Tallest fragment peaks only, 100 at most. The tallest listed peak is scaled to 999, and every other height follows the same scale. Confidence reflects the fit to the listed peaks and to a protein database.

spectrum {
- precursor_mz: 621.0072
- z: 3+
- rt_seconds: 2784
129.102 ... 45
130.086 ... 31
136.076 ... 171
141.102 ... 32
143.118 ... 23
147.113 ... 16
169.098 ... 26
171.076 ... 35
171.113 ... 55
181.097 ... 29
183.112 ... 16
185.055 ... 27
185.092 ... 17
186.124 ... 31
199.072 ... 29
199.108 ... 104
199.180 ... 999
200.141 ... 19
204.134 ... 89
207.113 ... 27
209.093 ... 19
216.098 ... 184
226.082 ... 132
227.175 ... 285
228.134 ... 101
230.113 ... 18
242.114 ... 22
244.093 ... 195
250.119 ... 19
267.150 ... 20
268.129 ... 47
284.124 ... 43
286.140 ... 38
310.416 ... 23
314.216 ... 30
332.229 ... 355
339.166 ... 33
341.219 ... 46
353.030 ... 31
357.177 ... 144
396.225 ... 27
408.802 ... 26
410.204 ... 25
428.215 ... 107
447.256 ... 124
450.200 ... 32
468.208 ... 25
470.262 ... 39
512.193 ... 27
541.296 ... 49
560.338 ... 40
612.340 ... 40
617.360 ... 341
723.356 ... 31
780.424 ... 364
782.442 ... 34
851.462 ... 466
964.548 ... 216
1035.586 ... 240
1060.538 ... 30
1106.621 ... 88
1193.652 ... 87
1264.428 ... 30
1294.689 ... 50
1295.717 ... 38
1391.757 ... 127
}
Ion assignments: y1 +K (147.113) | y2 +K[Carbamidomethyl] (332.229) | y3 +D (447.256) | y4 +L (560.338) | y5 +G (617.360) | y6 +Y (780.424) | y7 +A (851.462) | y8 +L (964.548) | y9 +A (1035.586) | y10 +A (1106.621) | y11 +S (1193.652) | y12 +T (1294.689) | y13 +P (1391.757) | b2 +II (227.175) | b3 +N (341.219) | b4 +E (470.262) | y1-H2O (129.102) | y1-NH3 (130.086) | a2 (199.180) | internal-GL-CO (143.118) | internal-GL (171.113) | internal-PT-H2O (181.097) | internal-PT (199.108) | internal-IN-CO (200.141) | internal-NE-CO (216.098) | internal-NE-H2O (226.082) | internal-IN (228.134) | internal-SAA (230.113) | internal-NE (244.093) | internal-PTS-H2O (268.129) | internal-PTS (286.140) | internal-INE-H2O (339.166) | internal-INE (357.177) | internal-PTSAA (428.215) | internal-PTSAAL (541.296) | imm Y (136.076)
Proposed peptide: IINEPTSAALAYGLDK[Carbamidomethyl]K
Assignment confidence: 0.70
Measured neutral mass: 1860.000 Da

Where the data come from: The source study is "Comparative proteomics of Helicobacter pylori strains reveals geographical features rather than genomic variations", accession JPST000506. Sample conditions: organism: Helicobacter pylori. The protease used was trypsin.